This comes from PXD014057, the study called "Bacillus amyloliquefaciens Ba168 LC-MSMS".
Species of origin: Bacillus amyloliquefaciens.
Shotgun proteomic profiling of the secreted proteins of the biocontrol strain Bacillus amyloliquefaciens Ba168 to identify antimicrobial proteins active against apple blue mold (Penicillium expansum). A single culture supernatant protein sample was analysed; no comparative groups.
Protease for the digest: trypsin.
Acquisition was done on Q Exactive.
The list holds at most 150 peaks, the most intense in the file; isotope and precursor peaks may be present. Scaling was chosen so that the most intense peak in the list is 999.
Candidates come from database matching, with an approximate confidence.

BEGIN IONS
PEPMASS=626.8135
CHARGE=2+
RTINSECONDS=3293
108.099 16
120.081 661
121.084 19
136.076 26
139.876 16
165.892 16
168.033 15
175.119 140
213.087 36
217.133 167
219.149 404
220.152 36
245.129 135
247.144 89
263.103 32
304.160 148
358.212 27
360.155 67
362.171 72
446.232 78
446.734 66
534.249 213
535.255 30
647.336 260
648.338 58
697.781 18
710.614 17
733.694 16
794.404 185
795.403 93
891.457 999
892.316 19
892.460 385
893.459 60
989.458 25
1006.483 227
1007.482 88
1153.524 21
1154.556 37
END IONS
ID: VFDPFLTEER (99%)
Modifications: none
Theoretical neutral mass: 1251.6136 Da
Mass error: -0.9 ppm
Matched intensity: 96%
Cleavages seen: 7 of 9
Measured neutral mass: 1251.612 Da
Explained peaks: 120.081 is imm(F), 121.084 is imm(F) iso1, 175.119 is y1, 213.087 is int DP, 217.133 is int PF-CO, 219.149 is a2, 220.152 is a2 iso1, 245.129 is int PF, 247.144 is b2, 263.103 is int FD, 304.160 is y2, 358.212 is int PFL, 360.155 is int FDP, 362.171 is b3, 446.232 is y7++, 446.734 is y7++ iso1, 534.249 is y4, 535.255 is y4 iso1, 647.336 is y5, 648.338 is y5 iso1, 794.404 is y6, 795.403 is y6 iso1, 891.457 is y7, 892.460 is y7 iso1, 893.459 is y7 iso2, 989.458 is y8-NH3, 1006.483 is y8, 1007.482 is y8 iso1